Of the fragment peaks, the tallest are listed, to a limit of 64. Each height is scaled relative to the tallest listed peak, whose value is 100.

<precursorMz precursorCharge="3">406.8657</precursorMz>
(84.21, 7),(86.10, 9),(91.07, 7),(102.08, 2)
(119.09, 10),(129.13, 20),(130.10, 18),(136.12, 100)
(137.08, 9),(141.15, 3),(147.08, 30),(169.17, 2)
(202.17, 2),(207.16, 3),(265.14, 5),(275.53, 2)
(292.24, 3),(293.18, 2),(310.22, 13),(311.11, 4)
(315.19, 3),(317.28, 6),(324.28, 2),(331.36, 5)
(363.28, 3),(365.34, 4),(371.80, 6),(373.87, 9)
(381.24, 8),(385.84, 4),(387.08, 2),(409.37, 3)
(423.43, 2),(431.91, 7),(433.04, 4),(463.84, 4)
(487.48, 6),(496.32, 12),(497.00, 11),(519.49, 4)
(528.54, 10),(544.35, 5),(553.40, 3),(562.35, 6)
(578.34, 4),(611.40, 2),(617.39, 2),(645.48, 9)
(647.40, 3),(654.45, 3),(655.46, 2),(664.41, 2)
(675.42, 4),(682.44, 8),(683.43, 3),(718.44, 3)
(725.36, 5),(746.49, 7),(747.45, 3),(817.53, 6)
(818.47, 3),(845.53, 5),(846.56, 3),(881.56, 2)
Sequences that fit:
- YEREM[Oxidation]IAYK [99%]
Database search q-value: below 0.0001; Protein match: HMG (High mobility group) box domain-containing protein (TGME49_210408, A0A125YGR9); Position in protein: 82-90; Taxon: Toxoplasma gondii; Measured neutral mass: 1217.575 Da; Stretches of unproven order: none
Fragment matches: 86.10: L/I immonium; 129.13: y1-18; 136.12: Y immonium; 147.08: y1; 265.14: a2; 310.22: y2; 381.24: y3; 385.84: y6^2; 463.84: y7^2; 528.54: y8^2; 578.34: b4; 725.36: b5

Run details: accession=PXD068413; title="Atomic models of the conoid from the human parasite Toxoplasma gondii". The sample originates from Toxoplasma gondii. The sample was digested using trypsin. The mass spectrometer used for acquisition was Orbitrap Eclipse. The fragment scans are low resolution (about ±0.5 m/z).